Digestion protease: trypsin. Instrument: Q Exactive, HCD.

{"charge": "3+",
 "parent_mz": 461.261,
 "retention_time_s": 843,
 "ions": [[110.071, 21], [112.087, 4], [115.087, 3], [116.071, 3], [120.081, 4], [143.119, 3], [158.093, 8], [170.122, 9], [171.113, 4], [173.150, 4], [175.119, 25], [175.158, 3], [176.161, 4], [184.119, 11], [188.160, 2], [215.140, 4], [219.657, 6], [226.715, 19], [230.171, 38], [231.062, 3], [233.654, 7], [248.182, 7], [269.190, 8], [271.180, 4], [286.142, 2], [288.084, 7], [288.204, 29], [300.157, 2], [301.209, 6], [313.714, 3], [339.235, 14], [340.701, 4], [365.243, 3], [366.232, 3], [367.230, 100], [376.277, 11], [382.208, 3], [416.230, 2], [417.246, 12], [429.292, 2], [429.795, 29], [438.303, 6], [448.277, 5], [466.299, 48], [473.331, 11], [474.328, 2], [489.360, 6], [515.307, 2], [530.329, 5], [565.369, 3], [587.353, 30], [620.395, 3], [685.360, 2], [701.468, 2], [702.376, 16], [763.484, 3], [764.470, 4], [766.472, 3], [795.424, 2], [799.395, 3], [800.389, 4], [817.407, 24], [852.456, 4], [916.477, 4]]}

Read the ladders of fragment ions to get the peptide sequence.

The neutral mass of the precursor (m/z 461.261, 3+) is 1380.761 Da.

y fragments, read from the C-terminus, starting with one water and one proton (19.018):
y1 175.119: +156.101 = R
y2 288.204: +113.085 = L/I
y3 417.246: +129.042 = E
y4 530.329: +113.083 = L/I
y5 587.353: +57.024 = G
y6 702.376: +115.023 = D
y7 817.407: +115.031 = D
y8 916.477: +99.070 = V
Whole peptide (MH+) minus the last y ion: 465.29 = a gap consistent with H + V, after taking off the terminal +229.16

From a start of one proton (1.007), the b ions read from the N-terminal end:
b1 367.230: +366.223 = H with the terminal +229.16
b2 466.299: +99.069 = V
b3 565.369: +99.070 = V
b5 795.424: +230.055 = perhaps D + D

We match the spectrum to [TMT6plex]-HVVDDGLELR, calculated mass 1380.756 Da. The masses do not tell L from I, so that choice is not read from the ladders.

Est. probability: 90%
Matched peaks:
110.071,Imm-H
112.087,Imm-R-NH3
143.119,int. GL-CO
158.093,y1-NH3
171.113,int. GL
175.119,y1
184.119,b1++
230.171,intact tag
231.062,int. DD
233.654,b2++
271.180,y2-NH3
286.142,int. DGL
288.084,int. DDG
288.204,y2
300.157,int. GLE
339.235,a1
340.701,b4++
367.230,b1
417.246,y3
438.303,a2
466.299,b2
530.329,y4
565.369,b3
587.353,y5
685.360,y6-NH3
702.376,y6
795.424,b5
799.395,y7-H2O
817.407,y7
916.477,y8